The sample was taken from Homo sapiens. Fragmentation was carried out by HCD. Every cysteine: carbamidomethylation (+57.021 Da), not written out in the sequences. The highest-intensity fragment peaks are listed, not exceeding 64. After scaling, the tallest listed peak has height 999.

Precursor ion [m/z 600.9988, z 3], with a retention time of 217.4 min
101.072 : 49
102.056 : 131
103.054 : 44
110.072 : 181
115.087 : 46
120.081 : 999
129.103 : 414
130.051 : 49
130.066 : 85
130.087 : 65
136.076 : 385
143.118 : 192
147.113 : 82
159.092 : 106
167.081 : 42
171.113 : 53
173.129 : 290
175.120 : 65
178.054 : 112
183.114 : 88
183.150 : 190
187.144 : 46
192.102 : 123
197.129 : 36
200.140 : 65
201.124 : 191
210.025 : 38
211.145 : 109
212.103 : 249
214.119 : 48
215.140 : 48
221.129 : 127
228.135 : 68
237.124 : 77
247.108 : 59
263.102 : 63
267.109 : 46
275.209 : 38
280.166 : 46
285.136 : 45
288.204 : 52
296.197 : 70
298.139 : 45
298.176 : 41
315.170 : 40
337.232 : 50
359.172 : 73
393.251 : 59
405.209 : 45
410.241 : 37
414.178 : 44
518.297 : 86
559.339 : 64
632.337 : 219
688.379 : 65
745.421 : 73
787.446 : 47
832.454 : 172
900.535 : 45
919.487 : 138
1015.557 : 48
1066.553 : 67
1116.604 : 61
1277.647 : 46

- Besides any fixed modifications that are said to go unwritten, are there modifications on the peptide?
  No, none.

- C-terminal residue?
  Threonine, written T.

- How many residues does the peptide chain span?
  16 residues in total.

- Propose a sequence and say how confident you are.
  - ISLPLPNFSSLNLRET, near certain, 99%

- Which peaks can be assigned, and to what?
  y3+ at 405.209, y4+ at 518.297, y5+ at 632.337, y6+ at 745.421, y7+ at 832.454, y8+ at 919.487, y9+ at 1066.553, y11+ at 1277.647, b2+ at 201.124, y1-H2O+ at 102.056, b2-H2O+ at 183.114, b3-H2O+ at 296.197, b4-H2O+ at 393.251, a2+ at 173.129, internal-SLP-H2O at 280.166, internal-SLP at 298.176, internal-PNF at 359.172, immonium F at 120.081